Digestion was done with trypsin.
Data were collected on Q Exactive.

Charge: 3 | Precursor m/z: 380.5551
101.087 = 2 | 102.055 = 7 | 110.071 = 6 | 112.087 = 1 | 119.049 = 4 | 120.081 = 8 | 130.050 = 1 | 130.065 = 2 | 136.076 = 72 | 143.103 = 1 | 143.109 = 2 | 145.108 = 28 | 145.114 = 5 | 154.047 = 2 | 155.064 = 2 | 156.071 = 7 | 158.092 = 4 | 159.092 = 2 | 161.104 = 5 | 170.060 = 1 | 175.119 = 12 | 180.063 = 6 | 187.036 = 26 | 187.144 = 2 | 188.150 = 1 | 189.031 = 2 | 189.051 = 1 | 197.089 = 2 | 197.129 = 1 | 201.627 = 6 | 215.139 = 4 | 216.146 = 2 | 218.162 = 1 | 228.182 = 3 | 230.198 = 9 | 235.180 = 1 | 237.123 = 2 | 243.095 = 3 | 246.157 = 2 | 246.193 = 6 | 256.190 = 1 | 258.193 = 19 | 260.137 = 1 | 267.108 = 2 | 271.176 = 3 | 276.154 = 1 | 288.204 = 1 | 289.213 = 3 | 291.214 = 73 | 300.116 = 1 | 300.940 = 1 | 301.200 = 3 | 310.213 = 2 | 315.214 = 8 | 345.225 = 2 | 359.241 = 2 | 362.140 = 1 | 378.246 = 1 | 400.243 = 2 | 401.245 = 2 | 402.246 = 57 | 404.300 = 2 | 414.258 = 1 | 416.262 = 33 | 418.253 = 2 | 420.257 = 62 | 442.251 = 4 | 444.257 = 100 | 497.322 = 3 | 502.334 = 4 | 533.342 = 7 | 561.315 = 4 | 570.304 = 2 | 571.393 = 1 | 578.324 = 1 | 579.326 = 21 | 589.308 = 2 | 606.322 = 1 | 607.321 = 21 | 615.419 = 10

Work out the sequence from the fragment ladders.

The precursor at m/z 380.5551 with charge 3+ has a neutral mass of 1138.643 Da.

y series, read from the C-terminus, starting from water plus a proton (19.018):
y1 291.214: +272.196 = K(+144.10)
y2 420.257: +129.043 = E
y3 533.342: +113.085 = L/I
Delta (MH+ - last y): 606.31 = a gap (residues unknown)

b ions: N-terminus first, starting mass one proton (1.007):
b1 258.193: +257.186 = L/I with the terminal +144.10
b2 315.214: +57.021 = G
b3 444.257: +129.043 = E
b4 607.321: +163.064 = Y
Remaining mass between the last b ion and MH+ - H2O: 514.32 = a gap (residues unknown)

The assignment is (+144.10)-IGEYLEK(+144.10), and calculation gives its mass as 1138.648 Da. The ladders do not distinguish L from I.

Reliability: almost certain
Annotation:
ion	m/z
y1+	291.214
y2+	420.257
y3+	533.342
b1+	258.193
b2+	315.214
b3+	444.257
b4+	607.321
y2-H2O+	402.246
y2-H2O++	201.627
b4-H2O+	589.308
a1+	230.198
a3+	416.262
a4+	579.326
immonium E	102.055
immonium Y	136.076
intact tag	145.108